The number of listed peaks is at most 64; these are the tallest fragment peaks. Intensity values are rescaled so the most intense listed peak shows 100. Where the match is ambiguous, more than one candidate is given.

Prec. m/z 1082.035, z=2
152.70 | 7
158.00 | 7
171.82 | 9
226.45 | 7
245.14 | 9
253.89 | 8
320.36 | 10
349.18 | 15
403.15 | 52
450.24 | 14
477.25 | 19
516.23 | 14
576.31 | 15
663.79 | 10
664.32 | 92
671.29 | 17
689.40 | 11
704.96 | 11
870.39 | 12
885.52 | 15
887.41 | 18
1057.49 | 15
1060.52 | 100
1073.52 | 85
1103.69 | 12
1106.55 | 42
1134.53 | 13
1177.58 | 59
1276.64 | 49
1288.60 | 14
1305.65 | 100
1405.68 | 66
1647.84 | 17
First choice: (+43.01)-TEELNKEVASNSELVQSSR (prob. 0.99)
Modifications: carbamylation on the N-terminus
Molecular formula: C87H147N27O37
Monoisotopic mass: 2162.0451 Da
Organism: Homo sapiens
Measured neutral mass: 2162.055 Da
Peak annotations:
152.70 | 7 [unassigned]
158.00 | 7 [unassigned]
171.82 | 9 [unassigned]
226.45 | 7 [unassigned]
245.14 | 9 [unassigned]
253.89 | 8 [unassigned]
320.36 | 10 [unassigned]
349.18 | 15 [y3]
403.15 | 52 [b3]
450.24 | 14 [unassigned]
477.25 | 19 [y4]
516.23 | 14 [b4]
576.31 | 15 [y5]
663.79 | 10 [unassigned]
664.32 | 92 [b12-H2O^2+]
671.29 | 17 [unassigned]
689.40 | 11 [y6]
704.96 | 11 [unassigned]
870.39 | 12 [b7-NH3]
885.52 | 15 [unassigned]
887.41 | 18 [b7]
1057.49 | 15 [unassigned]
1060.52 | 100 [unassigned]
1073.52 | 85 [p-NH3^2+]
1103.69 | 12 [unassigned]
1106.55 | 42 [y10]
1134.53 | 13 [unassigned]
1177.58 | 59 [y11]
1276.64 | 49 [y12]
1288.60 | 14 [unassigned]
1305.65 | 100 [unassigned]
1405.68 | 66 [y13]
1647.84 | 17 [y15]

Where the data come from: The sample material stems from Homo sapiens. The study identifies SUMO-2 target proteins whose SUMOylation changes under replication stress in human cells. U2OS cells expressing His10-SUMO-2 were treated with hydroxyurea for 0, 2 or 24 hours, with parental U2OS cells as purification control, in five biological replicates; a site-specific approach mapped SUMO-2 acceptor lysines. For digestion, trypsin was used. Acquired with HCD fragmentation.